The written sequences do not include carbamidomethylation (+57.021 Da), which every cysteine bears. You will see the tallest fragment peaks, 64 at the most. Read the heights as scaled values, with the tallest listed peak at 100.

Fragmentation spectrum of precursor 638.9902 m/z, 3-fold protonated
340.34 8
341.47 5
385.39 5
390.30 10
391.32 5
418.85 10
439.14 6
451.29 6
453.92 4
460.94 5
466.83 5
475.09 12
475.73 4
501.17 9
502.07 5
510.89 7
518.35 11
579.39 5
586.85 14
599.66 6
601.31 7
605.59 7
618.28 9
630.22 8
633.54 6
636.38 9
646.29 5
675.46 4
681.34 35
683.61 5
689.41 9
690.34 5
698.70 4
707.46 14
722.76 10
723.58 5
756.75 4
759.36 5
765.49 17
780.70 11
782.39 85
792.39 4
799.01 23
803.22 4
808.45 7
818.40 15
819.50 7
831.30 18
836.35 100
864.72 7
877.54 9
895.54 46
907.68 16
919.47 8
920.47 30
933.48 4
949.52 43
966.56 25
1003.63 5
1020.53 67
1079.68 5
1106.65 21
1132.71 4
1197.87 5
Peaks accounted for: no ion series assigned
Sequences that fit: no peptide assigned
Observed mass: 1913.949 Da

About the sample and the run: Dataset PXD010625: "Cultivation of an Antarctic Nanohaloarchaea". The study cultivates the Antarctic nanohaloarchaeon Candidatus Nanohaloarchaeum antarcticus and shows it depends on the haloarchaeal host Halorubrum lacusprofundi. Proteomics of an enrichment co-culture rich in the nanohaloarchaeon assessed its metabolic pathways and the very large SPEARE protein. Protein from one culture was separated by gel electrophoresis into molecular-weight slices, and each slice was analysed. Recorded for this sample: run type: fraction series; organism: Candidatus Nanohaloarchaeum antarcticus with Halorubrum lacusprofundi (enrichment co-culture); material: cells (whole cell protein extract); extract: SDS-PAGE gel slice, in-gel trypsin digest; fraction: gel slice below 52 kDa. The enzyme used for digestion was trypsin. Data acquired on Orbitrap Fusion Lumos. Fragments were measured at unit resolution, so match them within 0.5 m/z.